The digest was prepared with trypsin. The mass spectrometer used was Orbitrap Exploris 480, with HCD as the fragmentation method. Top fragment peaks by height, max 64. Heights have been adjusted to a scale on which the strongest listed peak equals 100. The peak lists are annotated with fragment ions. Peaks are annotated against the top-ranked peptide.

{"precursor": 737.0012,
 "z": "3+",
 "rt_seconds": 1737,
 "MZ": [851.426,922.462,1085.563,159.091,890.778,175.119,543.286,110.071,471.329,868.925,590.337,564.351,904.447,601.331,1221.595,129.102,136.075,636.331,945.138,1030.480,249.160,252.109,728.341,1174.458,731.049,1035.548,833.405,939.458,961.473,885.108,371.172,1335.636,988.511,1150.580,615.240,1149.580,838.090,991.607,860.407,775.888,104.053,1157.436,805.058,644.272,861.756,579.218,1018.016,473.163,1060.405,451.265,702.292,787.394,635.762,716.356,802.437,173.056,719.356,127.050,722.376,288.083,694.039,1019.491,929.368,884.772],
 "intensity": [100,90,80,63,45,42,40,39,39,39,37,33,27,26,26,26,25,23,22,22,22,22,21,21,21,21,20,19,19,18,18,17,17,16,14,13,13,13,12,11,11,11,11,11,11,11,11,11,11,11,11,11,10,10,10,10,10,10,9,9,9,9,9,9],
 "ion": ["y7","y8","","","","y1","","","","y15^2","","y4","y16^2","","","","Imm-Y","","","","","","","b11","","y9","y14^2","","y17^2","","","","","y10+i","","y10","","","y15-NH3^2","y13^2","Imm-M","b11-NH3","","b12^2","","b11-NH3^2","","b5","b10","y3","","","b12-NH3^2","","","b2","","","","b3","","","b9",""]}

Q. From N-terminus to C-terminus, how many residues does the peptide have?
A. A total of 20 residues.

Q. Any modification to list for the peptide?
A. Negative.

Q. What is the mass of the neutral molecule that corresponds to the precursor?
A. It is 2207.982 Da, since (m/z − 1.00728) × 3 gives that value.

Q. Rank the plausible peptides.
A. GDDNAADRNMNLADGDLYLR
Probability: 0.99
Runners-up: none found

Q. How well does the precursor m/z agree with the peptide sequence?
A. The calculated value is m/z 737.0028, and the resulting error is -2.2 ppm.